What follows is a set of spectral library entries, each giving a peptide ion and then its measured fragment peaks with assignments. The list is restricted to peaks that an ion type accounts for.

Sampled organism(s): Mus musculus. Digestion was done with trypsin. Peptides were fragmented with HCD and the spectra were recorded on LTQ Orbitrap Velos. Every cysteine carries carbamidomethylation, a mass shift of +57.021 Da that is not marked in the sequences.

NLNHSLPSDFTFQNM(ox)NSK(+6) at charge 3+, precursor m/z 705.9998
991.463,68 = y(8)
978.463,179 = b(9)
927.459,63 = y(8)-CH4SO
890.411,158 = y(7)
826.414,122 = y(7)-CH4SO
743.345,140 = y(6)
726.316,99 = y(6)-NH3
679.351,350 = b(6)
662.328,197 = b(6)-NH3
661.341,245 = b(6)-H2O
651.359,55 = a(6)
615.286,178 = y(5)
566.268,121 = b(5)
551.287,95 = y(5)-CH4SO
548.255,89 = b(5)-H2O
501.240,60 = y(4)
479.237,87 = b(4)
445.712,58 = y(7)^2
354.209,66 = y(3)
300.118,156 = PSD internal
282.108,74 = PSD-H2O internal
249.124,53 = FT internal
240.165,69 = y(2)
228.135,65 = b(2)
221.128,129 = FT-CO internal
200.140,93 = a(2)
153.133,61 = y(1)
135.122,73 = y(1)-H2O
120.081,1000 = imm. F
110.072,71 = imm. H
Reliability: 99%

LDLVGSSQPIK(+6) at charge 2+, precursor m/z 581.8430
821.480,640 = y(8)
722.415,868 = y(7)
516.293,1000 = y(10)-H2O^2
342.205,472 = b(3)
266.217,300 = y(2)
229.119,410 = b(2)
201.124,463 = a(2)
153.133,250 = y(1)
Reliability: 99%

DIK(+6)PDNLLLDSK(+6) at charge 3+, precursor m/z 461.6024
802.442,121 = b(7)
689.356,267 = b(6)
672.327,136 = b(6)-NH3
581.360,348 = y(5)
575.319,73 = b(5)
557.304,85 = b(5)-H2O
468.276,492 = y(4)
440.213,87 = PDNL internal
355.192,357 = y(3)
342.202,50 = LLD internal
337.181,54 = y(3)-H2O
327.130,161 = PDN internal
240.165,1000 = y(2)
229.118,130 = b(2)
227.175,86 = LL internal
222.155,194 = y(2)-H2O
213.087,50 = PD internal
201.123,500 = a(2)
199.181,138 = LL-CO internal
153.133,261 = y(1)
136.107,144 = y(1)-NH3
135.122,744 = y(1)-H2O
Reliability: 99%

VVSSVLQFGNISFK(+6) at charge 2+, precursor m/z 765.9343
1059.599,531 = y(9)
946.501,187 = y(8)
929.473,215 = y(8)-NH3
818.451,472 = y(7)
671.380,426 = y(6)
387.235,415 = y(3)
373.209,124 = b(4)
355.198,207 = b(4)-H2O
242.151,128 = LQ internal
199.144,576 = b(2)
171.149,1000 = a(2)
153.132,318 = y(1)
136.107,135 = y(1)-NH3
135.122,142 = y(1)-H2O
120.081,531 = imm. F
101.072,180 = imm. Q
Reliability: 99%

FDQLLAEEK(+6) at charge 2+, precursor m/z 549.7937
951.508,98 = y(8)
819.462,44 = y(7)-NH3
708.425,191 = y(6)
595.341,246 = y(5)
482.257,207 = y(4)
411.220,42 = y(3)
393.208,94 = y(3)-H2O
391.163,124 = b(3)
282.176,138 = y(2)
264.165,123 = y(2)-H2O
263.104,97 = b(2)
244.093,73 = DQ internal
235.108,110 = a(2)
185.130,47 = LA internal
153.134,115 = y(1)
136.107,46 = y(1)-NH3
135.123,176 = y(1)-H2O
120.081,1000 = imm. F
101.071,260 = imm. Q
Reliability: 99%